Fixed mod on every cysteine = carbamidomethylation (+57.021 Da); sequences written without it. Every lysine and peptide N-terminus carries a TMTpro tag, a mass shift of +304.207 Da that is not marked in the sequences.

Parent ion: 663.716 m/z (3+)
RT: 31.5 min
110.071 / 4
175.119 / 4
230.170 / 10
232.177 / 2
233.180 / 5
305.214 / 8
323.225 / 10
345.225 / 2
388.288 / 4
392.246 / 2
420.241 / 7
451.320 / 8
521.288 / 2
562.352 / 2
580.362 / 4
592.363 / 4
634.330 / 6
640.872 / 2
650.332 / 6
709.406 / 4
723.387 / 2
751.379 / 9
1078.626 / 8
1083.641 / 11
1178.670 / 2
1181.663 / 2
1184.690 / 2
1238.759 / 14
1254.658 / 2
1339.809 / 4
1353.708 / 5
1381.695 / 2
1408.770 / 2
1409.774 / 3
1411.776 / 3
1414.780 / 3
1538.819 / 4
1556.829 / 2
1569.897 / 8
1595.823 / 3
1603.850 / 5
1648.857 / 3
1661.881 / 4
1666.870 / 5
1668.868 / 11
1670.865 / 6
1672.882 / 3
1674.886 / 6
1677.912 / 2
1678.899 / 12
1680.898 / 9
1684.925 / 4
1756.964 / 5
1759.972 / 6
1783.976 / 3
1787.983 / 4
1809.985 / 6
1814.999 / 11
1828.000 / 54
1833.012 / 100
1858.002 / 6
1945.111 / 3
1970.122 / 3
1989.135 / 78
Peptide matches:
1) DTETPKEEK (fairly confident, 90%)
Elemental formula: C68[13C]21H148N14[15N]6O29
Bonds covered: 7 of 8
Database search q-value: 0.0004
Taxon: Rattus norvegicus
Marked peaks:
305.214 → intact tag
392.246 → a1
420.241 → b1
451.320 → y1
521.288 → b2
562.352 → y2-H2O
580.362 → y2
640.872 → b6^2+
650.332 → b3
709.406 → y3
723.387 → a4
751.379 → b4
1238.759 → y5
1339.809 → y6
1409.774 → b7
1538.819 → b8
1569.897 → y8
1989.135 → precursor

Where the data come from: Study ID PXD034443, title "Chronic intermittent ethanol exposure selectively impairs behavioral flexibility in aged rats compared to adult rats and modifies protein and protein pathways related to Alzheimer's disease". The analysed material came from Rattus norvegicus. Sample conditions: material: hippocampus; time: young adult (8 weeks old at start); tmt mix: ethanol gavage and water gavage rats; fraction: 19. Proteins were cut into peptides with trypsin. MS used: Q Exactive HF.